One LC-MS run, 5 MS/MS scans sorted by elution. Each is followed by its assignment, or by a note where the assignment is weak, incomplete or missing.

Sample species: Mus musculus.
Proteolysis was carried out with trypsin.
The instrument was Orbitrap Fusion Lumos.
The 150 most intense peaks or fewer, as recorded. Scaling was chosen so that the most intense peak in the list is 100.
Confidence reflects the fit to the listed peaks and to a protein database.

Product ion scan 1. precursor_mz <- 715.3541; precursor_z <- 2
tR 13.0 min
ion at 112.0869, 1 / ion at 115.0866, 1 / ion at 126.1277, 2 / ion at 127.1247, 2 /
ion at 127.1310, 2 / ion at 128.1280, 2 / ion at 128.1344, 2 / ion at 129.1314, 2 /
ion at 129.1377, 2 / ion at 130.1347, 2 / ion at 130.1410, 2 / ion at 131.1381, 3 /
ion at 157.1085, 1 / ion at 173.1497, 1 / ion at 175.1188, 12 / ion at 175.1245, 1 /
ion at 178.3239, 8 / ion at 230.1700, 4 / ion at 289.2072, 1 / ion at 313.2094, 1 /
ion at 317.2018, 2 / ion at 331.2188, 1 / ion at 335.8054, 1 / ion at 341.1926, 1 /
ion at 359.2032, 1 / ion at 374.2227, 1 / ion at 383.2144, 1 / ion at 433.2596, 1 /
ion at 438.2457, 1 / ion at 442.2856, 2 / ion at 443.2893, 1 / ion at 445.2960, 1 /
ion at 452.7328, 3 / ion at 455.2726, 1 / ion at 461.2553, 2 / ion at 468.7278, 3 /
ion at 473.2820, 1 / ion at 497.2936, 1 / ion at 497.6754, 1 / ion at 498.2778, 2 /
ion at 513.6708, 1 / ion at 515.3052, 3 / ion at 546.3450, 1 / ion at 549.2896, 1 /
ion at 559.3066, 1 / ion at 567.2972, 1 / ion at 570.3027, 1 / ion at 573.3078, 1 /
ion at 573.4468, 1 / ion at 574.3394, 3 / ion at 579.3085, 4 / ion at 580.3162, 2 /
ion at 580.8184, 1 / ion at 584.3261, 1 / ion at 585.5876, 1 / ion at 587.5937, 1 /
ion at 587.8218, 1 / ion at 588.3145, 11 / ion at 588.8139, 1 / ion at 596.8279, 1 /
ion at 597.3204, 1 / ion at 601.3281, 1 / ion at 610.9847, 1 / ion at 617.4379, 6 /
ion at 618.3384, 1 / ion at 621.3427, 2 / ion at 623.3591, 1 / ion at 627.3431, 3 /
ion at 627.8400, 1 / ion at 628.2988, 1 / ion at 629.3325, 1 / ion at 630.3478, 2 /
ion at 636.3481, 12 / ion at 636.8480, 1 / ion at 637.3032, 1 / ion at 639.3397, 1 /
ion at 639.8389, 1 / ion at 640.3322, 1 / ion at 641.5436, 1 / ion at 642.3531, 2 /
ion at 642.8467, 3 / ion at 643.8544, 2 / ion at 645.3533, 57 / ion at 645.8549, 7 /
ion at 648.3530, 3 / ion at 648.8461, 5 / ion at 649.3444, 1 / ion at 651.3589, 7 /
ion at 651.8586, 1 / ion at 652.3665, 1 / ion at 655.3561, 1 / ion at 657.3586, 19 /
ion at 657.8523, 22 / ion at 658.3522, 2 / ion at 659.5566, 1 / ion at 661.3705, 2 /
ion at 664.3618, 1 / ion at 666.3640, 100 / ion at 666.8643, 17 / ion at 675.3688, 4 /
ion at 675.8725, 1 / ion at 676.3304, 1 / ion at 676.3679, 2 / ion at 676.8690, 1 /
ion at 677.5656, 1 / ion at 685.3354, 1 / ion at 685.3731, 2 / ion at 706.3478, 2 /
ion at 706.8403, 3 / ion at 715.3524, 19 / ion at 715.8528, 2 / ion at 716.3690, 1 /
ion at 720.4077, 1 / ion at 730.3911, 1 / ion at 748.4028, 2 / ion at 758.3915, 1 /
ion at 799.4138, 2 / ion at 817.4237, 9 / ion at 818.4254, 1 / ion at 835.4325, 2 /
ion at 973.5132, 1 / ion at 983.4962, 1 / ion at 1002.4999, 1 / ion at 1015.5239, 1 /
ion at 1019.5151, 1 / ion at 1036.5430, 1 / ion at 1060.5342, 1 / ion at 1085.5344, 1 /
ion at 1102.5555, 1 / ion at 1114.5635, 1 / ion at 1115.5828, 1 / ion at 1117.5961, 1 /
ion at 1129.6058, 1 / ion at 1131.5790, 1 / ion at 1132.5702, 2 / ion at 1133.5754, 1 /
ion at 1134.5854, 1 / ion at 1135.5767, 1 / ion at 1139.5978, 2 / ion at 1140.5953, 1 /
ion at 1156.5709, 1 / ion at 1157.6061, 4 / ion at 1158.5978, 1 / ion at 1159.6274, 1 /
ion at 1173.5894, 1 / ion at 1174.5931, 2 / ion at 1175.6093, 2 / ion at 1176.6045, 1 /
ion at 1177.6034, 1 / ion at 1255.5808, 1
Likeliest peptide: (tmt)-SGSISSS(ph)PSRR [0.95]
Ions assigned: 666.36 precursor-H3PO4++; 715.35 precursor++; 666.86 precursor-H3PO4++ isotope; 175.12 y1; 817.42 b7-H3PO4; 230.17 cleaved tag; 579.31 b10-H3PO4++; 1157.61 b10-H3PO4; 515.31 y4; 706.84 precursor-NH3++; 574.34 b4; 131.14 reporter; 661.37 b5; 130.14 reporter; 127.12 reporter; 128.13 reporter; 461.26 b3; 748.40 b6; 128.13 reporter; 130.13 reporter; 715.85 precursor++ isotope; 498.28 y4-NH3; 126.13 reporter; 129.13 reporter; 127.13 reporter; 129.14 reporter; 317.20 b1; 706.35 precursor-H2O++; 1015.52 y10-H3PO4; 546.35 a4; 374.22 b2; 497.29 y4-H2O; 730.39 b6-H2O; 433.26 a3; 289.21 a1; 341.19 int PSR; 628.30 b10++; 313.21 y2-H2O; 1255.58 b10; 818.43 b7-H3PO4 isotope; 584.33 y5-H3PO4; 112.09 Imm-R-NH3; 157.11 y1-H2O; 720.41 a6; 758.39 y7-H3PO4; 331.22 y2

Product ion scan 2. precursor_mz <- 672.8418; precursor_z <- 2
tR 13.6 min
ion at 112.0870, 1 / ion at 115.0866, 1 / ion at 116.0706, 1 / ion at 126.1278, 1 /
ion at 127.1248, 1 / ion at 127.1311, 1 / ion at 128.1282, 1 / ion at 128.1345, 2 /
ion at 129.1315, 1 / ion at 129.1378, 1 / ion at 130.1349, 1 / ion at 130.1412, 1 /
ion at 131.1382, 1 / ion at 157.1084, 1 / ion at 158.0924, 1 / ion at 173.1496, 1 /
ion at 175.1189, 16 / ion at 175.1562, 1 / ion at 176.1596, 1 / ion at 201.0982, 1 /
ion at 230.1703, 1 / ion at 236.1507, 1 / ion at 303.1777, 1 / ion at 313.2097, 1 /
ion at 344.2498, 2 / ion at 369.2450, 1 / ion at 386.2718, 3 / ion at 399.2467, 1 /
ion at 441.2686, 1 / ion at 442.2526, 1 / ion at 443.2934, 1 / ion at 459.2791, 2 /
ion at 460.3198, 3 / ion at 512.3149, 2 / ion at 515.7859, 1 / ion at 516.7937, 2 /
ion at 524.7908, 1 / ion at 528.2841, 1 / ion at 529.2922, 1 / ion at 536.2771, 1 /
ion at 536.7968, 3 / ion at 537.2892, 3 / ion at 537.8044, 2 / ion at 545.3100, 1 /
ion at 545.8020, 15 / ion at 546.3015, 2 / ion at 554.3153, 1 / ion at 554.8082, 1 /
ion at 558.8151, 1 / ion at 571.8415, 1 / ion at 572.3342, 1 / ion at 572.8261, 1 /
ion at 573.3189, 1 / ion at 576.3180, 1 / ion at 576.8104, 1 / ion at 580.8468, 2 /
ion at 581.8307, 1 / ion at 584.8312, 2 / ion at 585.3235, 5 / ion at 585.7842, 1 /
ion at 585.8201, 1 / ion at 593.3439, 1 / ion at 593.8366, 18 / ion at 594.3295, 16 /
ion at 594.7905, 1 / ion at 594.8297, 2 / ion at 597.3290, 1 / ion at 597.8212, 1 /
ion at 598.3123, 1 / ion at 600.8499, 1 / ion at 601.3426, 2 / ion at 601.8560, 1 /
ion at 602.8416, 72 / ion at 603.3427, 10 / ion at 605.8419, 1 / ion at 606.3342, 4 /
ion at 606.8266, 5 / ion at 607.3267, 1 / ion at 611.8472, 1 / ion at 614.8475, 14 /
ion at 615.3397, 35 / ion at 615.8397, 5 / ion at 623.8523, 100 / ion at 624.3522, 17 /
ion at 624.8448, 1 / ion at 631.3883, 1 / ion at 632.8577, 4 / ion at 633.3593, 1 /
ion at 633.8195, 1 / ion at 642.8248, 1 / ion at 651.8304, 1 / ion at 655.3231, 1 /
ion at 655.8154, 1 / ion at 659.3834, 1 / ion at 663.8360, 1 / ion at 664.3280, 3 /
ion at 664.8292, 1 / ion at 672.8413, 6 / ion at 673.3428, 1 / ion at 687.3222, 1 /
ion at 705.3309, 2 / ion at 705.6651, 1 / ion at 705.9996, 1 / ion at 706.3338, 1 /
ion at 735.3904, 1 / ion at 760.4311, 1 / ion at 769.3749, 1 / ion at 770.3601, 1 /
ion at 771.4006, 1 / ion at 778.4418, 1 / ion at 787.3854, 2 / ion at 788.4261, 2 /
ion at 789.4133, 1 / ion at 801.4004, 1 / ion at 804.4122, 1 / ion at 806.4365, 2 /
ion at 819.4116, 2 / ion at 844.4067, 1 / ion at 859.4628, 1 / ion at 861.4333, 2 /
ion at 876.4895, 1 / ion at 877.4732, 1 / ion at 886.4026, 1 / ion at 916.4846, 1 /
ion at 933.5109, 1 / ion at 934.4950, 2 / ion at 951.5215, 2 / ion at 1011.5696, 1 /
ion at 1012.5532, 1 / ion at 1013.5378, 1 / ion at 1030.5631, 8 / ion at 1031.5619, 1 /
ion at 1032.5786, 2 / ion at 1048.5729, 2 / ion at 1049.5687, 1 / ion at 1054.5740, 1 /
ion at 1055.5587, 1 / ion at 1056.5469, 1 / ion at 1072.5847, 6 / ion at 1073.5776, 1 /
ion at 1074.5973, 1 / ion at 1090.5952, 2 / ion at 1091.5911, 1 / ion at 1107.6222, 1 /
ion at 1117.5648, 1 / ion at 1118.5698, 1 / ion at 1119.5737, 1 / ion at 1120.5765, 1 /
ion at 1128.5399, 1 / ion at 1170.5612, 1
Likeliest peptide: (tmt)-RGS(ph)FEAGRR [0.99]
Ions assigned: 623.85 precursor-H3PO4++; 624.35 precursor-H3PO4++ isotope; 175.12 y1; 672.84 precursor++; 1072.58 b8-H3PO4; 386.27 b1; 664.33 precursor-NH3++; 536.80 b8-H3PO4++; 788.43 b5-H3PO4; 861.43 y8-H3PO4; 459.28 y4; 512.31 b3-H3PO4; 128.13 reporter; 157.11 y1-H2O; 443.29 b2; 230.17 cleaved tag; 129.14 reporter; 131.14 reporter; 129.13 reporter; 127.12 reporter; 916.48 b7-H3PO4; 112.09 Imm-R-NH3; 673.34 precursor++ isotope; 130.14 reporter; 126.13 reporter; 127.13 reporter; 130.13 reporter; 128.13 reporter; 663.84 precursor-H2O++; 441.27 y4-H2O; 735.39 y6; 804.41 y7-H3PO4; 158.09 y1-NH3; 1170.56 b8; 442.25 y4-NH3; 659.38 b4-H3PO4; 313.21 y2-H2O; 886.40 b5; 664.83 precursor-NH3++ isotope; 859.46 b6-H3PO4; 585.78 b8++

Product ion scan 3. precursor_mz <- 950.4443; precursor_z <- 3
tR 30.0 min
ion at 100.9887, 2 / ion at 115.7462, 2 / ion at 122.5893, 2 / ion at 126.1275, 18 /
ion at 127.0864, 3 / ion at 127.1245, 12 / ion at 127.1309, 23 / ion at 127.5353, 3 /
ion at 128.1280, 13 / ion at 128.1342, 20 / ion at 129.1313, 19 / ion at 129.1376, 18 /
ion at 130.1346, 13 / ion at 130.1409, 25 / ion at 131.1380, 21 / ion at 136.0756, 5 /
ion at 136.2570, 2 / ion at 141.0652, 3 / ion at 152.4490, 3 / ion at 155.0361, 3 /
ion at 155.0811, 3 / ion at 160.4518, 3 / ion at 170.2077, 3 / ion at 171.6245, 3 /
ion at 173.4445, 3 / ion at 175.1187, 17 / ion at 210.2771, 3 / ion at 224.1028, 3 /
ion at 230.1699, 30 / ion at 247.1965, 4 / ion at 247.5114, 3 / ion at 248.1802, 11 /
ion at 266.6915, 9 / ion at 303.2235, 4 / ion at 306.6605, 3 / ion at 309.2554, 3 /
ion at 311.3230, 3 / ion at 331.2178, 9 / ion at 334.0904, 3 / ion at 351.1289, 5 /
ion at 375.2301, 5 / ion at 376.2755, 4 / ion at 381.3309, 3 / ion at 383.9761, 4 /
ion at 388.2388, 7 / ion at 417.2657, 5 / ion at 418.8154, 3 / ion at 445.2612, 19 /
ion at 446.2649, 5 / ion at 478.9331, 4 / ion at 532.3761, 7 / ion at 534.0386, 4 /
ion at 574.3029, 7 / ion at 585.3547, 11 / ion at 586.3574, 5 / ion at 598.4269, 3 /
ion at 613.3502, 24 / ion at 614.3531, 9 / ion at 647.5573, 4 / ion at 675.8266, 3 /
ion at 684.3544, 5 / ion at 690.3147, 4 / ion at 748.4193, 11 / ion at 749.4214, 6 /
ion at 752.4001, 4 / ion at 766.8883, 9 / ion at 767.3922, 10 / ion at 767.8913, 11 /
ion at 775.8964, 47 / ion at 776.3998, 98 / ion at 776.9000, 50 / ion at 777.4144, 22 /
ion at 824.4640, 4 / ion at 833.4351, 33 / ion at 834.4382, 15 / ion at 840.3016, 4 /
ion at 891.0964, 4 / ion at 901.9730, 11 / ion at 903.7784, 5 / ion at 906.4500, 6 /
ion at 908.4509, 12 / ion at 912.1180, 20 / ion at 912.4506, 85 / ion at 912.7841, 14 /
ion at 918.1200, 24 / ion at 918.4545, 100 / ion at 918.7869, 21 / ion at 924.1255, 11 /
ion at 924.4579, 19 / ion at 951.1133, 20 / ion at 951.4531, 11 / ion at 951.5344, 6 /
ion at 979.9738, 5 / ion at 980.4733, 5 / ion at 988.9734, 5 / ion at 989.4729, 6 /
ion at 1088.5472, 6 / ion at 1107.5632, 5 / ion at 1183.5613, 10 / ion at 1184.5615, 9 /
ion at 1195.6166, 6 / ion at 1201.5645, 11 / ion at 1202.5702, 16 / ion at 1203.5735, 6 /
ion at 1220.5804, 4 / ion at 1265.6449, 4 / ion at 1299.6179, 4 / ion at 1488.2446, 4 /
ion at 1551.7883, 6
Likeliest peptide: (tmt)-TGGPAYGPS(ph)SDPSTASETESEK(tmt)R [0.45]; else (tmt)-TGGPAYGPSS(ph)DPSTASETESEK(tmt)R [0.45]
The doubt is over which residue is modified.
Ions assigned (top candidate): 775.90 y12++; 833.44 b7; 230.17 cleaved tag; 130.14 reporter; 613.35 b5; 127.13 reporter; 131.14 reporter; 128.13 reporter; 445.26 b3; 129.13 reporter; 129.14 reporter; 126.13 reporter; 175.12 y1; 1202.57 b11-H3PO4 isotope; 834.44 b7 isotope; 130.13 reporter; 128.13 reporter; 127.12 reporter; 1201.56 b11-H3PO4; 585.35 a5; 767.89 y12-H2O++ 2nd isotope; 767.39 y12-H2O++ isotope; 766.89 y12-H2O++; 614.35 b5 isotope; 266.69 y2++; 331.22 b1; 388.24 b2; 532.38 y2; 1203.57 b11-H3PO4 2nd isotope; 417.27 a3; 446.26 b3 isotope; 586.36 a5 isotope; 136.08 Imm-Y; 1265.64 y9; 303.22 a1

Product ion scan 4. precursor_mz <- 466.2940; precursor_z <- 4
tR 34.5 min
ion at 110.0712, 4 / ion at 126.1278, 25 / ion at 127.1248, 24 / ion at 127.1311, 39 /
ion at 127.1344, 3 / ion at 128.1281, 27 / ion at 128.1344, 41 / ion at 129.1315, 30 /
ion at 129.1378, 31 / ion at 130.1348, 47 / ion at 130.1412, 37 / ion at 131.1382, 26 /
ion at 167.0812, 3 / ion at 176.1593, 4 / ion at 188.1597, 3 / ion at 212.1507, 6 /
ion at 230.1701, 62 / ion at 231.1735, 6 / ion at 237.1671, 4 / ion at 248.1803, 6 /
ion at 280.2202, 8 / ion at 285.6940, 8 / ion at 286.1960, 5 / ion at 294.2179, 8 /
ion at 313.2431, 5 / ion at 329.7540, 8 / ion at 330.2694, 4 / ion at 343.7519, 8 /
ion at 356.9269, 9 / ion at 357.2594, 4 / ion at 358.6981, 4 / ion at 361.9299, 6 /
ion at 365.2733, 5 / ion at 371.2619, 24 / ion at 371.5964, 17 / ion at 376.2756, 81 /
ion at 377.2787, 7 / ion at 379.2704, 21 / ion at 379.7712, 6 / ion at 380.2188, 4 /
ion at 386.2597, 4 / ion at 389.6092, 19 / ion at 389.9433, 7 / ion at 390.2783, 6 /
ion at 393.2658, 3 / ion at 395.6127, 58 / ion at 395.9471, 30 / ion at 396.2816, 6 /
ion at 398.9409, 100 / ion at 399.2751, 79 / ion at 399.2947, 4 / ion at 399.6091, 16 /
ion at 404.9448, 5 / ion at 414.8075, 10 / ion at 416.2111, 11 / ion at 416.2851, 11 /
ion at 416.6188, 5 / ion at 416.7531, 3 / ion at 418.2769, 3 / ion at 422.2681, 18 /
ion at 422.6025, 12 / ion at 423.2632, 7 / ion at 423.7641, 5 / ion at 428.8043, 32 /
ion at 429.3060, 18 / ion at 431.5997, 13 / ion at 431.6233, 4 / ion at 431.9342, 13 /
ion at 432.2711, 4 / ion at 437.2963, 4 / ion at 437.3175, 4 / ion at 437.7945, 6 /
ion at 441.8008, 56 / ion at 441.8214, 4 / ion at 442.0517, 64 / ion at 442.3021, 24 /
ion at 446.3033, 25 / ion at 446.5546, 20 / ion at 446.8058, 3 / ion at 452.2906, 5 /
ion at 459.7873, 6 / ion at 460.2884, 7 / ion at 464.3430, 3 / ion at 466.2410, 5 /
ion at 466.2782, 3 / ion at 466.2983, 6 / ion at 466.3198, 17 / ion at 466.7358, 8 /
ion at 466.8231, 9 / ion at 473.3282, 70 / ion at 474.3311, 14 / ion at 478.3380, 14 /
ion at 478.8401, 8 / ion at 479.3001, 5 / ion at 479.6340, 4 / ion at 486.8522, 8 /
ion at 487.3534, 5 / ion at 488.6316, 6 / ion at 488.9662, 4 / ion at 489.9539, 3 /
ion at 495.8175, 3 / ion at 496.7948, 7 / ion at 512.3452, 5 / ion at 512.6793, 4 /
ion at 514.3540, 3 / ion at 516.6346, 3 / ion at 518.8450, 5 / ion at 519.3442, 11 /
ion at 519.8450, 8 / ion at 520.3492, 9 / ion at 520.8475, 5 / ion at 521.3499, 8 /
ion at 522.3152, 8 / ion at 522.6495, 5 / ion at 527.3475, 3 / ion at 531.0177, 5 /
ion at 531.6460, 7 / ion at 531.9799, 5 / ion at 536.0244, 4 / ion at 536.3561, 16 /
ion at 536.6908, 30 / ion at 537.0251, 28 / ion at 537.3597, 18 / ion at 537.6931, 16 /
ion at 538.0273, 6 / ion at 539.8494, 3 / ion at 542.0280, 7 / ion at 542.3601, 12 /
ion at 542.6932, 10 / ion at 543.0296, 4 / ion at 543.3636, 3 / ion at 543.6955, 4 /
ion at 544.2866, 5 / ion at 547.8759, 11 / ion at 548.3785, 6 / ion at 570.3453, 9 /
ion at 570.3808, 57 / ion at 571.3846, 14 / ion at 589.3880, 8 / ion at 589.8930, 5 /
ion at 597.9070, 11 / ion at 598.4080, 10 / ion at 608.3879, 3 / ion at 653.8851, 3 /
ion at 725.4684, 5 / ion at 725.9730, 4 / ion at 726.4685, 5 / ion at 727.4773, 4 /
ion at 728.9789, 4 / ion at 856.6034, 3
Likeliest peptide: (tmt)-K(tmt)VAVVRT(ph)PPK(tmt) [0.99]
Ions assigned: 376.28 y1; 473.33 y2; 442.05 precursor-H3PO4++++ isotope; 230.17 cleaved tag; 570.38 y3; 441.80 precursor-H3PO4++++; 130.13 reporter; 128.13 reporter; 127.13 reporter; 130.14 reporter; 428.80 b4++; 129.14 reporter; 129.13 reporter; 128.13 reporter; 131.14 reporter; 126.13 reporter; 371.26 b6+++; 127.12 reporter; 442.30 precursor-H3PO4++++ 2nd isotope; 379.27 b3++; 429.31 b4++ isotope; 371.60 b6+++ isotope; 571.38 y3 isotope; 474.33 y2 isotope; 478.34 b5++; 431.93 b7+++ isotope; 431.60 b7+++; 597.91 b7-H3PO4++; 547.88 b6-NH3++; 598.41 b7-H3PO4++ isotope; 478.84 b5++ isotope; 343.75 b2++; 294.22 b1++; 589.39 y9-H3PO4++; 285.69 y3++; 377.28 y1 isotope; 466.30 precursor++++; 548.38 b6-NH3++ isotope; 379.77 b3++ isotope; 231.17 cleaved tag isotope; 589.89 y9-H3PO4++ isotope; 286.20 y3++ isotope; 432.27 b7+++ 2nd isotope; 237.17 y2++; 856.60 b4; 127.13 reporter; 539.85 y8-H3PO4++

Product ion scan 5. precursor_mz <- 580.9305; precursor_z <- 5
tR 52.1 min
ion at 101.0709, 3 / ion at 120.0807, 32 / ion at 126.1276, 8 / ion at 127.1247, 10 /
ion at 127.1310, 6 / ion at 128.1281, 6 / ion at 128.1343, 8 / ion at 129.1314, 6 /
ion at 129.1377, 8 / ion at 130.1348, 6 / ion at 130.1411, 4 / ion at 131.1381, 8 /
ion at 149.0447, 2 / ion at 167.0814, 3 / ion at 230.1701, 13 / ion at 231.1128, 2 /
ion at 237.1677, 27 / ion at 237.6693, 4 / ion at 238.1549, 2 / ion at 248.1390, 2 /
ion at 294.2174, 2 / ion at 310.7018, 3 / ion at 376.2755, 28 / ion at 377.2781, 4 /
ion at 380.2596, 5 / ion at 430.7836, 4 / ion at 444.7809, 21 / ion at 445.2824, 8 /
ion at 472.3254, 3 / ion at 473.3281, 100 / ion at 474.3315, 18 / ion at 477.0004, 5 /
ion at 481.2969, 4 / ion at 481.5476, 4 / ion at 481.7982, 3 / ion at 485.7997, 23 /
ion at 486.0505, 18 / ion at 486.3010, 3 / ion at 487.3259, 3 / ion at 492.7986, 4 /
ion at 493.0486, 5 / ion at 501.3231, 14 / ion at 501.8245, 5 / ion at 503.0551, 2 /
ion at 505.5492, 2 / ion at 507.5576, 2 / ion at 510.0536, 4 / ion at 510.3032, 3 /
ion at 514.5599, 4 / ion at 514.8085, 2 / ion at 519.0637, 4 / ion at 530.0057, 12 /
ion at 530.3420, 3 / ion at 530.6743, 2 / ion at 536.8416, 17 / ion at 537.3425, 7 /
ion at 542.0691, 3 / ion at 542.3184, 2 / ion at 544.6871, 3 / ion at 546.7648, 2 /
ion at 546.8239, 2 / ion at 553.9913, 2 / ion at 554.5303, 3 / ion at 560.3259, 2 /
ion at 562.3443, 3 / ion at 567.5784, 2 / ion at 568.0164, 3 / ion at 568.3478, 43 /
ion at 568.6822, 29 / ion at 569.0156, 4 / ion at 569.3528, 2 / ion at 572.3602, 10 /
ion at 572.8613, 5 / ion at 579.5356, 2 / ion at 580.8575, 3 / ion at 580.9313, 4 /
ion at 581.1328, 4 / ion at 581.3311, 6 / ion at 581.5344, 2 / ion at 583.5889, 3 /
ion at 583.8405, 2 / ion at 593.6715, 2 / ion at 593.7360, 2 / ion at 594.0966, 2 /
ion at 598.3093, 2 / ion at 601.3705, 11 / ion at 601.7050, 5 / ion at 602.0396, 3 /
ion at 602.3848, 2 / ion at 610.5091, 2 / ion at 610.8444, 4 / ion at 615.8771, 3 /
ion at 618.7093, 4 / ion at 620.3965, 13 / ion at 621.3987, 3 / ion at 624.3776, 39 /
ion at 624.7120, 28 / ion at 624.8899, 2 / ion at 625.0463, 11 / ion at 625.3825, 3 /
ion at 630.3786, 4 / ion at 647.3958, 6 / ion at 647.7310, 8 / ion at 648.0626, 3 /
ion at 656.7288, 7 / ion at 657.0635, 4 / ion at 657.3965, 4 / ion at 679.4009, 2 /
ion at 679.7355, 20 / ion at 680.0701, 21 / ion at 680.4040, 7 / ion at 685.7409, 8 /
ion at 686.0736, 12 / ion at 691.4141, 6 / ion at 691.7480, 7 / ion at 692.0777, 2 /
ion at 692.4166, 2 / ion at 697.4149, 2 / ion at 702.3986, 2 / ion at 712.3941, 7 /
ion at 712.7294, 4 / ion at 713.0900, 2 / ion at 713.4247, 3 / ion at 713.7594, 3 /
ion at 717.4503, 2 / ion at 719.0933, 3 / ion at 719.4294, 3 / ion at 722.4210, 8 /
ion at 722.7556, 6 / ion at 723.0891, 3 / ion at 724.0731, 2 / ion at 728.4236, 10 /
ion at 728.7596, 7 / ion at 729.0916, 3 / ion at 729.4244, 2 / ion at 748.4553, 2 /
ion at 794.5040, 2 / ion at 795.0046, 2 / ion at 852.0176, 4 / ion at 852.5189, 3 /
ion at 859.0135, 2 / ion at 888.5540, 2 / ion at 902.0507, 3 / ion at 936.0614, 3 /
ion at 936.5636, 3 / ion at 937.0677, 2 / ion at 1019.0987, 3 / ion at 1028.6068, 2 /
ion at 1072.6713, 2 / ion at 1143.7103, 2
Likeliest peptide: (tmt)-K(tmt)ATEIAASK(tmt)DVS(ph)PSQFPK(tmt) [0.95]
Ions assigned: 473.33 y2; 568.35 b10+++; 120.08 Imm-F; 568.68 b10+++ isotope; 376.28 y1; 237.17 y2++; 444.78 b4++; 474.33 y2 isotope; 536.84 b6++; 501.32 b5++; 620.40 y3; 230.17 cleaved tag; 530.01 b9+++; 601.37 b11+++; 127.12 reporter; 572.36 b7++; 128.13 reporter; 131.14 reporter; 126.13 reporter; 129.14 reporter; 445.28 b4++ isotope; 537.34 b6++ isotope; 128.13 reporter; 130.13 reporter; 127.13 reporter; 129.13 reporter; 581.33 precursor^5 2nd isotope; 501.82 b5++ isotope; 380.26 b3++; 572.86 b7++ isotope; 601.71 b11+++ isotope; 377.28 y1 isotope; 581.13 precursor^5 isotope; 130.14 reporter; 580.93 precursor^5; 237.67 y2++ isotope; 569.02 b10+++ 2nd isotope; 852.02 b10++; 852.52 b10++ isotope; 602.04 b11+++ 2nd isotope; 936.56 b12-H3PO4++ isotope; 615.88 b8++; 310.70 y3++; 101.07 Imm-Q; 936.06 b12-H3PO4++; 530.34 b9+++ isotope; 621.40 y3 isotope; 569.35 b10+++ 3rd isotope; 794.50 b9++; 748.46 y4; 530.67 b9+++ 2nd isotope; 888.55 b4; 560.33 int SK(tmt)D; 294.22 b1++; 937.07 b12-H3PO4++ 2nd isotope; 1072.67 b6; 795.00 b9++ isotope; 581.53 precursor^5 3rd isotope; 602.38 y3-H2O; 1143.71 b7